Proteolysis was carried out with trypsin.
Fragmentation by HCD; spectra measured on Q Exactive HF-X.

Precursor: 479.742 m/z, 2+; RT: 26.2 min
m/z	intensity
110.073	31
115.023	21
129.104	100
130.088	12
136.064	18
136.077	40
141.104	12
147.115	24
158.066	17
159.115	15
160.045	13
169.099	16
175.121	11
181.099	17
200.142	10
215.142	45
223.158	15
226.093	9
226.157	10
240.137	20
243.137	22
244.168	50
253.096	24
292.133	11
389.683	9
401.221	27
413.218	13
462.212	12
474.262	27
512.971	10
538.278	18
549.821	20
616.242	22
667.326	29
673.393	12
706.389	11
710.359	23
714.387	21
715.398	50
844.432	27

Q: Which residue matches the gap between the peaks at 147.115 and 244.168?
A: The separation is 97.053, consistent with proline (P) at residue mass 97.053.

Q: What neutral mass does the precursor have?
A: Neutral mass: 957.469 Da; formula: (m/z − 1.00728) × 2.

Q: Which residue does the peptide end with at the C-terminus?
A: K, that is, lysine.

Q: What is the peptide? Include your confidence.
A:
  DHYEAVPK	0.98

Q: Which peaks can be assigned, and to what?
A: y1-H2O = 129.104, y2 = 244.168, Y immonium = 136.077, H immonium = 110.073, y1 = 147.115, b2 = 253.096, b5 = 616.242, y7-H2O²⁺ = 413.218, y1-NH3 = 130.088, y6 = 706.389, y2-H2O = 226.157

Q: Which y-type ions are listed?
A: y1, y2 and y6.

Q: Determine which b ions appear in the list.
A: b2 and b5.

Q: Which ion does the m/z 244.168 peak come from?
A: Identity of m/z 244.168: y2 - the last 2 residues (PK), charge 1+.